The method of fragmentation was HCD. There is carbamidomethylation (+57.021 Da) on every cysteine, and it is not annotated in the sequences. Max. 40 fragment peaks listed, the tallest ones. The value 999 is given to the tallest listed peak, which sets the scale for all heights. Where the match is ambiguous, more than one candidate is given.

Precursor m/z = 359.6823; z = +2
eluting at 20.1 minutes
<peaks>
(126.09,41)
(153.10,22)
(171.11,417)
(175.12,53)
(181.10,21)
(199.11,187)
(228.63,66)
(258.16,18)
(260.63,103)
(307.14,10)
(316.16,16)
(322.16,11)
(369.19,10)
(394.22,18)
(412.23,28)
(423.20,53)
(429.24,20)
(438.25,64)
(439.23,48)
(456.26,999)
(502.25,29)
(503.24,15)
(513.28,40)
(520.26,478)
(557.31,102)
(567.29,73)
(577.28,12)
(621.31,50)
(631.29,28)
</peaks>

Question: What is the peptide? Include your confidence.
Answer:
1) PTPTM[+15.9949]R (confident, 99%)

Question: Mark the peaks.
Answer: 171.11 (a2), 175.12 (y1), 181.10 (b2-H2O), 199.11 (b2), 228.63 (y4-CH4SO^2+), 258.16 (y2-CH4SO), 260.63 (y4^2+), 322.16 (y2), 423.20 (y3), 456.26 (y4-CH4SO), 502.25 (y4-H2O), 520.26 (y4), 557.31 (y5-CH4SO), 621.31 (y5)

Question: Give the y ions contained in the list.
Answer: y1, y2, y3, y4 and y5.

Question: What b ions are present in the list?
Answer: b2.

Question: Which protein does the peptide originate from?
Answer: Vacuolar protein sorting-associated protein 26A (VPS26A, O75436), residues 257 to 262 (shared; other genes: 1).